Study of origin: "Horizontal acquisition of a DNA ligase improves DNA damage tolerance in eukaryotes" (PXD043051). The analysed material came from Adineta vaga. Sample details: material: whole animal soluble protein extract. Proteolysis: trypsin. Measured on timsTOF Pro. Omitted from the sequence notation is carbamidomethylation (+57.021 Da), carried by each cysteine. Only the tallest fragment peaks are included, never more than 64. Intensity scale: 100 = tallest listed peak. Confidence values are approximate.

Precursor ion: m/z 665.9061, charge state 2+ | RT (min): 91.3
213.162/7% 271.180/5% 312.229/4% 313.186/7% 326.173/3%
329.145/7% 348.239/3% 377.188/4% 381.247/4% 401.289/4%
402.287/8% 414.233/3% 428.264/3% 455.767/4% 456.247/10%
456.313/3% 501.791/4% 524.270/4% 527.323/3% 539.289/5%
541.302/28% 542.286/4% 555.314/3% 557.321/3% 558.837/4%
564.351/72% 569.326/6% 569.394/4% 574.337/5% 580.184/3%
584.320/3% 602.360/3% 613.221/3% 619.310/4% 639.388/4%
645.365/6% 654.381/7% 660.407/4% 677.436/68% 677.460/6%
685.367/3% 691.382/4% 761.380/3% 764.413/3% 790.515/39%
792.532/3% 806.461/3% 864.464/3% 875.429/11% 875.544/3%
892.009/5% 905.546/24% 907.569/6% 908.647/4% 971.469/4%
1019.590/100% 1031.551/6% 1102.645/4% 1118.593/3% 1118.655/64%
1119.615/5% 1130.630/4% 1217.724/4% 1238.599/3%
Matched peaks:
y8: 1019.59
y4: 564.35
y5: 677.44
y9: 1118.66
y6: 790.52
b5: 541.30
y7: 905.55
int NDIL: 456.25
b2: 213.16
int VND: 329.15
b6: 654.38
int VVN: 313.19
y2-NH3: 271.18
b3: 312.23
b5-NH3: 524.27
y5-NH3: 660.41
y10: 1217.72
y8-NH3^2: 501.79
y3: 401.29
Candidate: IVVNDILYLLR (99%)
Monoisotopic mass: 1329.8020 Da | Explained intensity: 71% | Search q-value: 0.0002 | Observed mass: 1329.798 Da | Residues whose order the peaks leave open: L9-R11